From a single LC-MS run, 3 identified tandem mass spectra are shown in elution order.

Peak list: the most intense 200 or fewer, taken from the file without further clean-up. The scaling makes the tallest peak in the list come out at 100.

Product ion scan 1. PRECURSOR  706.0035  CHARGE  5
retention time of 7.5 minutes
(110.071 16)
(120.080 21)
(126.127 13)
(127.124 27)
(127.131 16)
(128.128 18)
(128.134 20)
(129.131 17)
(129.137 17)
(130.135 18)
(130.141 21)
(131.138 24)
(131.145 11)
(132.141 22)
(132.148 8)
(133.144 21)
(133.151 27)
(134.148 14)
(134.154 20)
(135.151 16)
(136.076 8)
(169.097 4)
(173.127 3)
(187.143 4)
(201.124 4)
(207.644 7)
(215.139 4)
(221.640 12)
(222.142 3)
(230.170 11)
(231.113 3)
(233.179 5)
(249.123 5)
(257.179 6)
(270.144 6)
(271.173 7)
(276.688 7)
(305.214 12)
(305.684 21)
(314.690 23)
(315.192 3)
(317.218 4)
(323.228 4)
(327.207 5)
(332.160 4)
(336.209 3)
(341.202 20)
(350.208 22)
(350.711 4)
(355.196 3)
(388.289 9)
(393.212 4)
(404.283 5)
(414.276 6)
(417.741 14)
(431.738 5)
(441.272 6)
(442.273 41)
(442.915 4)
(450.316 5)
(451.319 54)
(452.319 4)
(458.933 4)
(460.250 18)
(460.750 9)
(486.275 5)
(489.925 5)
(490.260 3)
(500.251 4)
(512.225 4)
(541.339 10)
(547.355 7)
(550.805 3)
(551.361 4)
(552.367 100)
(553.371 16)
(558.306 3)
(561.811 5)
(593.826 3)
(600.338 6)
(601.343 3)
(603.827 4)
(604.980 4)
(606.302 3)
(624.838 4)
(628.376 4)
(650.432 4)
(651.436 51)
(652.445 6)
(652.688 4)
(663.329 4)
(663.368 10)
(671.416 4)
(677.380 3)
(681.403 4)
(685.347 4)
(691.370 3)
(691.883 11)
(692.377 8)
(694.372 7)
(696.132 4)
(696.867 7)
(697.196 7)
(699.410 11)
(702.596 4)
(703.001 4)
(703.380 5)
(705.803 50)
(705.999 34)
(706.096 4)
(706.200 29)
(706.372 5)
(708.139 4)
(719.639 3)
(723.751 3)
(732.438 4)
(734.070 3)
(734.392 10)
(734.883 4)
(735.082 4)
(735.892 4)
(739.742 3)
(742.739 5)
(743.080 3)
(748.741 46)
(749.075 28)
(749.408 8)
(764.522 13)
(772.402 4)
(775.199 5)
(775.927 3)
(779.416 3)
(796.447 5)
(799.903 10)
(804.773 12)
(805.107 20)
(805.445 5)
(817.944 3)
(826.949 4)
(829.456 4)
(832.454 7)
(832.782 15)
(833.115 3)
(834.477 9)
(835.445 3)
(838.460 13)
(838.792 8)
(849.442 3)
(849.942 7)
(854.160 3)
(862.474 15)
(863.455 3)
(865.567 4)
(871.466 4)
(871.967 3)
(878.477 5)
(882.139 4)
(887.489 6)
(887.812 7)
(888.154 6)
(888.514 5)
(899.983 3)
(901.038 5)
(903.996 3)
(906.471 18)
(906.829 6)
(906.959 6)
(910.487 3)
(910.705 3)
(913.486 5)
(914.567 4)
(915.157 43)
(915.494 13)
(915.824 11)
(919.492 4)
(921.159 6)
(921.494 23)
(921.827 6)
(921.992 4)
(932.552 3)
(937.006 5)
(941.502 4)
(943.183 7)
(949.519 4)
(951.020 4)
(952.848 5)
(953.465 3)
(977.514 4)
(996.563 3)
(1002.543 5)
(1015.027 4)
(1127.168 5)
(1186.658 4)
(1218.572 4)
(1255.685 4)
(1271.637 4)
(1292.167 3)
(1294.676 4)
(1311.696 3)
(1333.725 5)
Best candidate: (+304.21)-HVSAYGPGLSHGMVNK(+304.21)PATFTIVTK(+304.21) at M+1
Estimated probability: 0.99
Explained intensity: 70%
Peak labels:
  451.319 y1
  552.367 y2
  276.688 y2++
  651.436 y3
  764.522 y4
  865.567 y5
  914.567 y11++
  888.514 y20+++
  442.273 b1
  221.640 b1++
  541.339 b2
  271.173 b2++
  628.376 b3
  314.690 b3++
  699.410 b4
  350.208 b4++
  862.474 b5
  431.738 b5++
  919.492 b6
  460.250 b6++
  1186.658 b9
  593.826 b9++
  734.392 b12++
  489.925 b12+++
  799.903 b13++
  849.442 b14++
  906.471 b15++
  748.741 b16+++
  804.773 b18+++
  838.460 b19+++
  887.489 b20+++
  921.159 b21+++
  317.218 y3-H2O++
  305.684 b3-H2O++
  681.403 b4-H2O
  341.202 b4-H2O++
  1255.685 b10-H2O
  696.867 b11-H2O++
  414.276 a1
  671.416 a4
  834.477 a5
  705.803 prec^5
  169.097 PA internal
  173.127 LS-CO internal
  187.143 TI-CO internal
  201.124 LS internal
  215.139 TI internal
  231.113 TF-H2O internal
  249.123 TF internal
  270.144 PAT internal
  355.196 PGLS internal
  547.355 NK(+304.21) internal
  110.071 immonium H
  120.080 immonium F
  136.076 immonium Y
  305.214 cleaved tag
  126.127 reporter
  127.124 reporter
  127.131 reporter
  128.128 reporter
  128.134 reporter
  129.131 reporter
  129.137 reporter
  130.135 reporter
  130.141 reporter
  131.138 reporter
  131.145 reporter
  132.141 reporter
  132.148 reporter
  133.144 reporter
  133.151 reporter
  134.148 reporter
  134.154 reporter
  135.151 reporter
  222.142 b1++ iso1
  315.192 b3++ iso1
  350.711 b4++ iso1
  452.319 y1 iso1
  460.750 b6++ iso1
  490.260 b12+++ iso1
  553.371 y2 iso1
  652.445 y3 iso1
  705.999 prec^5 iso1
  706.200 prec^5 iso2
  749.075 b16+++ iso1
  749.408 b16+++ iso2
  805.107 b18+++ iso1
  805.445 b18+++ iso2
  838.792 b19+++ iso1
  849.942 b14++ iso1
  921.494 b21+++ iso1
  921.827 b21+++ iso2

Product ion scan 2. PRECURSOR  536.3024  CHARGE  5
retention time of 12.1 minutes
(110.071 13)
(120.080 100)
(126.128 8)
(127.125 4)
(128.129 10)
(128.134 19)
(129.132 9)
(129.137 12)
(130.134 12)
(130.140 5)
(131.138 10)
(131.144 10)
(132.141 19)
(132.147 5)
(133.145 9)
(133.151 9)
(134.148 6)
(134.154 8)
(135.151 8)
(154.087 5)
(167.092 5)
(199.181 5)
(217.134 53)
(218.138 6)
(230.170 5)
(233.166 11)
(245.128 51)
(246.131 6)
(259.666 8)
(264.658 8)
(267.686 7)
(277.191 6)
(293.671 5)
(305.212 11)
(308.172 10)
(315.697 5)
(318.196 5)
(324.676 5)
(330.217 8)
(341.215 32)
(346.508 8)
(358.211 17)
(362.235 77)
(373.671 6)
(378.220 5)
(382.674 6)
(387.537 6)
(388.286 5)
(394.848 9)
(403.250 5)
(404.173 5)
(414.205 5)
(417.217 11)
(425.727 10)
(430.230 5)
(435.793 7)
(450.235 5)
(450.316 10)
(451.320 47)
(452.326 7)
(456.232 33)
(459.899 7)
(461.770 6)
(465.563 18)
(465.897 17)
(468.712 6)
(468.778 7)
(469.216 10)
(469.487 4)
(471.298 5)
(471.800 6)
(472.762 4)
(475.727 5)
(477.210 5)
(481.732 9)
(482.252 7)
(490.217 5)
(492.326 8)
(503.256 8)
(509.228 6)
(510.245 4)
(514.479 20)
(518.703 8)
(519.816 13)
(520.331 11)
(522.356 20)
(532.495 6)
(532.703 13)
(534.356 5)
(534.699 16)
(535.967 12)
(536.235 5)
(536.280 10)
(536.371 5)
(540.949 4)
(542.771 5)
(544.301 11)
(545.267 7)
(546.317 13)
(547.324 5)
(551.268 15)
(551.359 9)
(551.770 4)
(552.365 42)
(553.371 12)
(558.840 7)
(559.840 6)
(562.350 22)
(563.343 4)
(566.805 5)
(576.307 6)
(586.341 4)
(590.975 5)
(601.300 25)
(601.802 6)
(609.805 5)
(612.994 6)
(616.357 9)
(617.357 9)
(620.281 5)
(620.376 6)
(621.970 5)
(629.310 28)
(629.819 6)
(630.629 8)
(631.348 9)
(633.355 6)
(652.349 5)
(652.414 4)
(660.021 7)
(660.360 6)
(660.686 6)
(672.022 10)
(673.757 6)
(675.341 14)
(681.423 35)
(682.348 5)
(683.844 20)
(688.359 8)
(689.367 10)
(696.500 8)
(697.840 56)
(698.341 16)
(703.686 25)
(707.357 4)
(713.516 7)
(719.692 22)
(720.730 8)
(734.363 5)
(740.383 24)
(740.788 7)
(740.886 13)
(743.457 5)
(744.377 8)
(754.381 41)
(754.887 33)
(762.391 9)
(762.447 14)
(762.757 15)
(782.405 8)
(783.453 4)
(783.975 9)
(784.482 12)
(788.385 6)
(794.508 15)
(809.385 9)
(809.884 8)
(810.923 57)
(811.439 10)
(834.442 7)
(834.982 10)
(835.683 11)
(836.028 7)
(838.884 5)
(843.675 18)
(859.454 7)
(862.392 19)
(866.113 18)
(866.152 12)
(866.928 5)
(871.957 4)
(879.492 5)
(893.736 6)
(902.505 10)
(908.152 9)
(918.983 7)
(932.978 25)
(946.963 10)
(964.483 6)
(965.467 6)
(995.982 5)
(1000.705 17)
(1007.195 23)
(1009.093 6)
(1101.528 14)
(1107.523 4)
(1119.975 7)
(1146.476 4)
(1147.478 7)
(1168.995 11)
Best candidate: (+304.21)-GPSSEAMHVGHLIPFIFTK(+304.21) at M+1
Estimated probability: 0.99
Explained intensity: 48%
Peak labels:
  451.320 y1
  552.365 y2
  362.235 b1
  546.317 b3
  633.355 b4
  762.391 b5
  1101.528 b8
  551.268 b8++
  629.310 b10++
  697.840 b11++
  465.563 b11+++
  754.381 b12++
  503.256 b12+++
  810.923 b13++
  540.949 b13+++
  859.454 b14++
  932.978 b15++
  660.021 b16+++
  534.356 y2-H2O
  681.423 y3-H2O
  341.215 y3-H2O++
  794.508 y4-H2O
  519.816 y6-H2O++
  744.377 b5-H2O
  532.495 prec-H2O^5
  217.134 PF-CO internal
  245.128 PF internal
  308.172 GHL internal
  358.211 IPF internal
  110.071 immonium H
  120.080 immonium F
  305.212 cleaved tag
  126.128 reporter
  127.125 reporter
  128.129 reporter
  128.134 reporter
  129.132 reporter
  129.137 reporter
  130.134 reporter
  130.140 reporter
  131.138 reporter
  131.144 reporter
  132.141 reporter
  132.147 reporter
  133.145 reporter
  133.151 reporter
  134.148 reporter
  134.154 reporter
  135.151 reporter
  218.138 PF-CO internal iso1
  246.131 PF internal iso1
  452.326 y1 iso1
  465.897 b11+++ iso1
  547.324 b3 iso1
  551.770 b8++ iso1
  553.371 y2 iso1
  660.360 b16+++ iso1
  698.341 b11++ iso1
  754.887 b12++ iso1

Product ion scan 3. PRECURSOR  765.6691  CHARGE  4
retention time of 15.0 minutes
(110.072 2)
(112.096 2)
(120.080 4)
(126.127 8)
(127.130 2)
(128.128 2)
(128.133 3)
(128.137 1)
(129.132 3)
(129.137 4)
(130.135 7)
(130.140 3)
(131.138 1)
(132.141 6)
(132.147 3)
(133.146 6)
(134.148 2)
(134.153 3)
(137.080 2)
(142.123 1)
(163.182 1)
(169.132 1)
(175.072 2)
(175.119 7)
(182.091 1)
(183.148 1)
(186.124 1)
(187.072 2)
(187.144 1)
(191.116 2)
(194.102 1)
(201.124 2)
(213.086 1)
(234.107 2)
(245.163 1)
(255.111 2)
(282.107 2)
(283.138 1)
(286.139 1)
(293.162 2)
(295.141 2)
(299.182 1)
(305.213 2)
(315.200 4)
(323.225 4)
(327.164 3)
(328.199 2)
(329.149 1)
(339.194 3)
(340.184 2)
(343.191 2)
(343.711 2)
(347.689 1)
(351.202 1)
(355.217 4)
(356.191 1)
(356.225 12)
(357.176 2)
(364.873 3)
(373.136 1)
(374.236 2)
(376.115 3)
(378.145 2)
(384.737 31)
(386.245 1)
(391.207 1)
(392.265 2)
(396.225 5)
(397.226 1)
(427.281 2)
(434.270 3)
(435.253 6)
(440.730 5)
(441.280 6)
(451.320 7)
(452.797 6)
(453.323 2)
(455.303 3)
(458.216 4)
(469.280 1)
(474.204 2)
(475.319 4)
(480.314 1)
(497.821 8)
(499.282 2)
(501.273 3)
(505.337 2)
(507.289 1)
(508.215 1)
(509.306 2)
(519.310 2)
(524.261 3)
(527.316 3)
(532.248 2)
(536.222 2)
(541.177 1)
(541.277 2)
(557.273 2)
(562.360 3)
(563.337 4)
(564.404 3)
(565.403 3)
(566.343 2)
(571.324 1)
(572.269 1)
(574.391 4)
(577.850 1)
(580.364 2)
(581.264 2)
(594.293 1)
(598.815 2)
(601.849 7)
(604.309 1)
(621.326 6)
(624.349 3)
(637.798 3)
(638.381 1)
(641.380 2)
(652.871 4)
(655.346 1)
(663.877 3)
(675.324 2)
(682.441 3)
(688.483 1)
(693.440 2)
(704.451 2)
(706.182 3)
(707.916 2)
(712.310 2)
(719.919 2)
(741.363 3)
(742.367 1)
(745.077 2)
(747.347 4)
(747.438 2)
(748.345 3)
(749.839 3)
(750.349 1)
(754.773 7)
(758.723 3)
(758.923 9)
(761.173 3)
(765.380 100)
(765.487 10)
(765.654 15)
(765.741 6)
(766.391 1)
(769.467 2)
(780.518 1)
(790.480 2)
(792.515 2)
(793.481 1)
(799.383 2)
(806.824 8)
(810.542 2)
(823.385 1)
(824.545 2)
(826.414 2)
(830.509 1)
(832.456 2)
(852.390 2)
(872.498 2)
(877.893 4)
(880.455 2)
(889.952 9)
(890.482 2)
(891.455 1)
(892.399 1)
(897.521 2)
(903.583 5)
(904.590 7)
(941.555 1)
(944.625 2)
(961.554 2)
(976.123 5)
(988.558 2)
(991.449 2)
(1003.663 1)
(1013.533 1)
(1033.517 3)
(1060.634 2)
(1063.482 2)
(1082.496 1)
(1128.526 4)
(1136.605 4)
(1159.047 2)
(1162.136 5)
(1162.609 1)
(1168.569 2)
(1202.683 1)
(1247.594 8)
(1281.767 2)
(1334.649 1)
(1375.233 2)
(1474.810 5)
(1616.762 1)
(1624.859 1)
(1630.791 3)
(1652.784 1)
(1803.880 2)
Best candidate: (+304.21)-AVVHGILMGVPVPFPIPEPDGC(+57.02)K(+304.21) plus a sodium ion in place of a proton (+21.982 Da), site not determined
Estimated probability: 0.90
Peak labels:
  451.320 y1
  880.455 y5
  440.730 y5++
  1128.526 y7
  889.952 y13++
  1033.517 y16++
  475.319 b2
  574.391 b3
  356.225 b4++
  384.737 b5++
  441.280 b6++
  497.821 b7++
  563.337 b8++
  1281.767 b10
  641.380 b10++
  693.440 b4-H2O
  761.173 prec-H2O++++
  110.072 immonium H
  120.080 immonium F
  305.213 cleaved tag
  126.127 reporter
  127.130 reporter
  128.128 reporter
  128.133 reporter
  128.137 reporter
  129.132 reporter
  129.137 reporter
  130.135 reporter
  130.140 reporter
  131.138 reporter
  132.141 reporter
  132.147 reporter
  133.146 reporter
  134.148 reporter
  134.153 reporter

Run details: In terms of species, the sample is from Homo sapiens. Sample conditions: run type: fraction series; material: spinal cord tissue; extract: high-pH reversed-phase peptide fraction; fraction: 43. Proteins were subjected to digestion with trypsin. These are HCD spectra acquired on Orbitrap Astral.